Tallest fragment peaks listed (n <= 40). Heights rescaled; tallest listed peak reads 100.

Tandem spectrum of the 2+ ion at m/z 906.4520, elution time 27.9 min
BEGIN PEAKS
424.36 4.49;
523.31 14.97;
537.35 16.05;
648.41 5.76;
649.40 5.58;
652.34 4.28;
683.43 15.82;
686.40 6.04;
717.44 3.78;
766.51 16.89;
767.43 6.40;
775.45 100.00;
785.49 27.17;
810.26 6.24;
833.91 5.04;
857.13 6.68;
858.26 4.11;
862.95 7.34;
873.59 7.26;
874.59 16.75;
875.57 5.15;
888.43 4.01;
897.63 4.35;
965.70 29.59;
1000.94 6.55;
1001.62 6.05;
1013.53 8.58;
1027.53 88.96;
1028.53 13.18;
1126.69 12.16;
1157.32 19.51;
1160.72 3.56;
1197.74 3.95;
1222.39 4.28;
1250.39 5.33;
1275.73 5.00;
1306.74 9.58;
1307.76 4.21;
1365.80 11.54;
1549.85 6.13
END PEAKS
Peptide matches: {"VYPSPAAVPYDDPVHGK": "firm, 99%"}
Formula: C84H122N20O25
Cleavages seen: 8 of 16
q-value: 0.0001
Species: Trypanosoma brucei
Precursor neutral mass: 1810.889 Da
Stretches of unproven order: P3-S4, P5-A6, P9-D11, P13-K17
What each peak is:
mz,ion
537.35,y(5)
652.34,y(6)
683.43,y(13)^2+
686.40,b(7)
766.51,y(15)-H2O^2+
775.45,y(15)^2+
785.49,b(8)
857.13,y(16)^2+
897.63,p-H2O^2+
1027.53,y(9)
1028.53,y(9) isotope
1126.69,y(10)
1160.72,b(11)
1197.74,y(11)
1275.73,b(12)
1365.80,y(13)
1549.85,y(15)

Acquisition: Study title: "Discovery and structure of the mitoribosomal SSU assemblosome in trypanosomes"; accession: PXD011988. Organism: Trypanosoma brucei brucei TREU927. The sample: strain: TREU927; material: affinity-purified mitoribosomal small subunit assembly intermediate. Digestion was done with trypsin. Run on LTQ Orbitrap Elite. Fragment m/z values are accurate only to about 0.5.